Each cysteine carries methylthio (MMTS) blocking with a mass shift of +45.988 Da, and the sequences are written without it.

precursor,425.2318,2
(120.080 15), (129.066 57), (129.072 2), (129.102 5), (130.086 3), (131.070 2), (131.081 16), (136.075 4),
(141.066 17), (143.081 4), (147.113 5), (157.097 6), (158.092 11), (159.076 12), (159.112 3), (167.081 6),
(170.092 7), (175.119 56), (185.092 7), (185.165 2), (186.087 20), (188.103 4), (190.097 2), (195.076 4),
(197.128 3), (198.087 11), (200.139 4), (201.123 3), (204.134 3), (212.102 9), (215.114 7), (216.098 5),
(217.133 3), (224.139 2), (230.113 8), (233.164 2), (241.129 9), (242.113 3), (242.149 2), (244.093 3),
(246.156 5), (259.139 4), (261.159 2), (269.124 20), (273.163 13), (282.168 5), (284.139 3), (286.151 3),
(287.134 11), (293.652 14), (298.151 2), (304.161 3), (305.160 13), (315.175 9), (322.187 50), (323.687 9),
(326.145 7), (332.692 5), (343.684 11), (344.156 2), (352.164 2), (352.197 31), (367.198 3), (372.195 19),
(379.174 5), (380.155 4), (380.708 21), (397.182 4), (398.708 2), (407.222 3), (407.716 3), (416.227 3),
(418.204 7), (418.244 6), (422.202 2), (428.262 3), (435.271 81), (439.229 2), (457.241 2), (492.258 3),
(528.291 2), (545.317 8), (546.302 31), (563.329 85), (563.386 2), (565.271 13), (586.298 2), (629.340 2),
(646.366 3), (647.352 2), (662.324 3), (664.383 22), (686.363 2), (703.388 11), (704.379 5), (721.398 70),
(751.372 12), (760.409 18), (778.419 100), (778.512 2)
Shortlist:
- AGGTQLFR [99%]
Theoretical neutral mass: 848.4505 Da | Mass error: -1.7 ppm | Matched intensity: 75% | Bonds covered: 7 of 7 | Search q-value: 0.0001 | Organism: Marchantia polymorpha
Fragment ions:
778.419	y7
563.329	y4
435.271	y3
721.398	y6
129.066	b2
175.119	y1
322.187	y2
546.302	y4-NH3
352.197	y6-H2O++
664.383	y5
380.708	y7-H2O++
186.087	b3
269.124	b4-H2O
760.409	y7-H2O
141.066	int GT-H2O
131.081	int GT-CO
120.080	imm. F
305.160	y2-NH3
159.076	int GT
158.092	a3
703.388	y6-H2O
287.134	b4
198.087	int GGT-H2O
323.687	y5-H2O++
212.102	int TQ-H2O
230.113	int TQ
545.317	y4-H2O
418.244	y3-NH3
216.098	int GGT
282.168	y4++
332.692	y5++
259.139	a4
397.182	b5-H2O
646.366	y5-H2O
416.227	p-H2O++
647.352	y5-NH3
233.164	int LF-CO
344.156	int GGTQ
261.159	int LF
242.149	int QL

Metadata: The sample originates from Marchantia polymorpha. The peptides result from digestion with trypsin. How were the spectra acquired? On Orbitrap Exploris 480, using HCD.